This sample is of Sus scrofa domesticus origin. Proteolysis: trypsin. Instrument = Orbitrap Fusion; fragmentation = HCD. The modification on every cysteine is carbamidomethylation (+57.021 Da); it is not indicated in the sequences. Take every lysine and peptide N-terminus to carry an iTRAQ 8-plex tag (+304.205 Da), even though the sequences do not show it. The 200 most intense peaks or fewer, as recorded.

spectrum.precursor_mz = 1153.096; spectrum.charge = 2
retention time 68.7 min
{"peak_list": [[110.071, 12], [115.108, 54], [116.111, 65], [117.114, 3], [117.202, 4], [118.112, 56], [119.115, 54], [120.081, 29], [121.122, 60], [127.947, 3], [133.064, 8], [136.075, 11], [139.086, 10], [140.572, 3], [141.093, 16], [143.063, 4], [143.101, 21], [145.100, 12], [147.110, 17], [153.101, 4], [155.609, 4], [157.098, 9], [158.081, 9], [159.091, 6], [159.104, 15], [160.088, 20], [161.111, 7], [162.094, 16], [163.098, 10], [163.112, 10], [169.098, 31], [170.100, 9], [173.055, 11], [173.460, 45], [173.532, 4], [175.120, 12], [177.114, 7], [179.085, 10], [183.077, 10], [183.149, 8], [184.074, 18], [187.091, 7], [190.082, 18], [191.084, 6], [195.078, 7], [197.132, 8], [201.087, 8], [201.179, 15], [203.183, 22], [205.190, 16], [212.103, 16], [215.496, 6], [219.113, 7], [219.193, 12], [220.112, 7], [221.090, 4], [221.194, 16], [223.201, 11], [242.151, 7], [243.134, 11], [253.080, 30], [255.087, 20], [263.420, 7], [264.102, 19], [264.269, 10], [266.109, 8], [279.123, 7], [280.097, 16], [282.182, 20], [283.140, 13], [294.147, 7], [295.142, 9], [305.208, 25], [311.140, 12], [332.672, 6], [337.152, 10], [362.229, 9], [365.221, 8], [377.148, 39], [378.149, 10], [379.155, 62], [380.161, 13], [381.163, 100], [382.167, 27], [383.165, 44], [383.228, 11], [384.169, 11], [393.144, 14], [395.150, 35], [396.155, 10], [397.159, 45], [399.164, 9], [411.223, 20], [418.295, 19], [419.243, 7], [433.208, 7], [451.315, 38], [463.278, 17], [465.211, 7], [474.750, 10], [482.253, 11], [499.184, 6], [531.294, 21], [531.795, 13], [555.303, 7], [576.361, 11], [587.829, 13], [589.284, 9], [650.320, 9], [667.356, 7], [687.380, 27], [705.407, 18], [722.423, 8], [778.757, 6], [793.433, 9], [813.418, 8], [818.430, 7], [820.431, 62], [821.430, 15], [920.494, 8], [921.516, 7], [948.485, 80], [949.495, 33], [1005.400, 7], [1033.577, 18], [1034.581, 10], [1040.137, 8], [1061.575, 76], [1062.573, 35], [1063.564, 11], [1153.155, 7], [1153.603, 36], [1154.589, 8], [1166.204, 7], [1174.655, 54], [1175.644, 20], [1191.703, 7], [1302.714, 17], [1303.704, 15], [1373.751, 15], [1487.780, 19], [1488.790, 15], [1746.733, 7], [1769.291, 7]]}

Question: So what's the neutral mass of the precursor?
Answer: 2304.177 Da, obtained as 2 × (m/z − 1.00728).

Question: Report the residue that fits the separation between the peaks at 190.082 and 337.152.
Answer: For a gap of 147.070, the match is phenylalanine (F), with residue mass 147.068.

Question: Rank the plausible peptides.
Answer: GTLEDQIIQANPALEAFGN
Match confidence: very high, 99%

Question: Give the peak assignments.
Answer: b6 at 948.485 | b7 at 1061.575 | reporter ion at 116.111 | b5 at 820.431 | reporter ion at 121.122 | reporter ion at 118.112 | b8 at 1174.655 | reporter ion at 115.108 | reporter ion at 119.115 | b7 M+1 at 1062.573 | b6 M+1 at 949.495 | internal-PALE at 411.223 | internal-PAL at 282.182 | b11 at 1487.780 | b4 at 705.407 | a7 at 1033.577 | y2 at 190.082 | b9 at 1302.714 | b2 at 463.278 | b10 at 1373.751 | b5 M+1 at 821.430 | b11 M+1 at 1488.790 | internal-ANP at 283.140 | y2-NH3 at 173.055 | b3 at 576.361 | a7 M+1 at 1034.581 | y3 at 337.152 | y6 at 650.320 | b1 at 362.229 | a6 at 920.494 | reporter ion at 117.114

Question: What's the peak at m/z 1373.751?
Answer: Ion b10 is the peak at m/z 1373.751: the first 10 residues (GTLEDQIIQA), charge 1+.

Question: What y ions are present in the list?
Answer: y2, y3 and y6.